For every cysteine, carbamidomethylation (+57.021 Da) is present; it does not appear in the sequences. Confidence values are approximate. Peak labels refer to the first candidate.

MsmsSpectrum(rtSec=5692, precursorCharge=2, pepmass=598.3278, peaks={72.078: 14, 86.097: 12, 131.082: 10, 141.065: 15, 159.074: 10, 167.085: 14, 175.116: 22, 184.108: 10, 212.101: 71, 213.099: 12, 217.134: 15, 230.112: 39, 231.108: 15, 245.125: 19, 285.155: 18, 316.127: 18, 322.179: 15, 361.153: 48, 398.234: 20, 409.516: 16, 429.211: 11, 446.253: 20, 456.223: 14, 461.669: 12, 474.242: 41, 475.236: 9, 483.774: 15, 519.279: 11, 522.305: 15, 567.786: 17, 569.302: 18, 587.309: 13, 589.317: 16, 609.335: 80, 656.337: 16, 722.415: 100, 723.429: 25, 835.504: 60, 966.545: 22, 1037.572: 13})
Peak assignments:
y1 +R	175.116
y4 +SLF	522.305
y5 +S	609.335
y6 +L	722.415
y7 +I	835.504
y8 +M	966.545
y8²⁺	483.774
y9 +A	1037.572
b2 +GT	159.074
b3 +A	230.112
b4 +M	361.153
b5 +I	474.242
b2-H2O	141.065
b3-H2O	212.101
b5-H2O	456.223
b6-H2O	569.302
b7-H2O	656.337
a2	131.082
p-H2O²⁺	589.317
immonium L/I	86.097
Best match: GTAMILSSLFR - 99%
Modified residues: none | Formula: C53H90N14O15S | Theoretical neutral mass: 1194.6431 Da | Mass error: -1.7 ppm | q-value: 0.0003 | Taxon: Haloferax mediterranei | Stretches of unproven order: G1-T2, S8-F10

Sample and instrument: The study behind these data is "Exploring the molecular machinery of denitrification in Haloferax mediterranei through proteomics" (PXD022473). Organism(s): Haloferax mediterranei ATCC 33500. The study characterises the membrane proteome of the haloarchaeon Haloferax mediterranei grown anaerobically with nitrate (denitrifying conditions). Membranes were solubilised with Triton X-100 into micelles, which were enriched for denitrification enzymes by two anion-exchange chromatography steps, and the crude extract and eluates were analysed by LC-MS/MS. The sample: strain: R-4 (ATCC 33500); material: membrane fraction (detergent micelles); genotype: wild type; treatment: anaerobic with 50 mM nitrate (denitrifying); time: 6 days anaerobic incubation; medium: 20% salt water with 0.5% yeast extract; extract: Triton X-100 solubilised membrane proteins; method: reversed-phase peptide LC, positive ESI QTOF, Auto MS/MS. Proteins were subjected to digestion with trypsin. Method used for fragmentation: CID.